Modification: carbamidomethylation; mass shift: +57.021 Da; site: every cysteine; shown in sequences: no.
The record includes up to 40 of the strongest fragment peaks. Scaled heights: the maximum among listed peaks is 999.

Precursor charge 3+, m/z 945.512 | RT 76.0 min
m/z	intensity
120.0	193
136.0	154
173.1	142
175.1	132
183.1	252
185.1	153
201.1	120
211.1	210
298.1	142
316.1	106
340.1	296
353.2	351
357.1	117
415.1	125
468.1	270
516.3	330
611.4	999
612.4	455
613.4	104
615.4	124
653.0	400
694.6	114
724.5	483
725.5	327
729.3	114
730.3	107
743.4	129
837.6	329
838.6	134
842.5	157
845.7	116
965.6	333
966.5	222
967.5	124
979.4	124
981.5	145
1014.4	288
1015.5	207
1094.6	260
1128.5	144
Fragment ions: 175.1 -> y1+, 201.1 -> y3++, 611.4 -> y5+, 724.5 -> y6+, 837.6 -> y7+, 965.6 -> y8+, 1094.6 -> y9+, 653.0 -> y11++, 316.1 -> b3+, 415.1 -> b4+, 357.1 -> b7++, 979.4 -> b9+, 185.1 -> b2-H2O+, 298.1 -> b3-H2O+, 136.0 -> immonium Y, 612.4 -> y5+ 13C, 838.6 -> y7+ 13C, 966.5 -> y8+ 13C
Assignment: DSLVSNPHEIYGSMPLEQLIPIILR [0.90]
Modifications: none
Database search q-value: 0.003
Protein: Mediator of RNA polymerase II transcription subunit 17 (SRB4, P32569)
Protein positions: 84-108
Protein's organism: Saccharomyces cerevisiae

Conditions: The sample comes from Saccharomyces cerevisiae. Sample details: material: chromatin fraction. Enzymatic digestion was performed using trypsin. Instrument and fragmentation method: Orbitrap Fusion, HCD. MS2 resolution: low (0.5 m/z tolerance).